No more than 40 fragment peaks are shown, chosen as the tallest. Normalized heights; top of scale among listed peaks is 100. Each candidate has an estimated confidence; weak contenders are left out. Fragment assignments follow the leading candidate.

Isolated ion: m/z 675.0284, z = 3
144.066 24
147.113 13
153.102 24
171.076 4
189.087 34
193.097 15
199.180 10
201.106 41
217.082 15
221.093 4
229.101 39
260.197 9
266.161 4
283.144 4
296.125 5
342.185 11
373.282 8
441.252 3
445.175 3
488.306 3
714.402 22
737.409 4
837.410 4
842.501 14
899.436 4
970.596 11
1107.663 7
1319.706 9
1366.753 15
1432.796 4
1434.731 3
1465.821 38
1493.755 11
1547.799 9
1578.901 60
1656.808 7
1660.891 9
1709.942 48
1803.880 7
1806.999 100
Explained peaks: 147.113 = y1 +K, 260.197 = y2 +L, 373.282 = y3 +I, 488.306 = y4 +D, 714.402 = y6 +PE, 842.501 = y7 +K, 970.596 = y8 +K, 1107.663 = y9 +H, 1366.753 = y11 +C(+57.02)V, 1465.821 = y12 +V, 1578.901 = y13 +I, 1709.942 = y14 +M, 1806.999 = y15 +P, 217.082 = b2 +DT, 445.175 = b4 +PM, 296.125 = b3-H2O, 189.087 = a2, 201.106 = internal-PM-CO, 229.101 = internal-PM, 266.161 = internal-HK, 342.185 = internal-PMI, 441.252 = internal-PMIV
Plausible peptides: {"DTPMIVC(+57.02)VHKKPEDILK": "very high"}
Modifications: carbamidomethylation on C7
Elemental formula: C89H151N23O26S2
Precursor mass error: -0.4 ppm
Share of listed intensity explained: 77%
Bond coverage: 13 of 16
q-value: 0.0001
Protein match: Putative chlorite dismutase (NVIE_029620, A0A060HQ41)
Protein's organism: Nitrososphaera viennensis
Observed mass: 2022.063 Da
Stretches of unproven order: D1-T2, C7-V8, P12-E13

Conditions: The biological material was derived from Nitrososphaera viennensis EN76. Sample details: strain: EN76; material: cells; treatment: copper limitation (TETA chelator); time: 13 days; extract: TRIzol protein extract. Cleaved with trypsin. MS instrument: Q Exactive Plus. Multiply charged fragments may be listed at their singly charged m/z, since the data were charge-deconvoluted.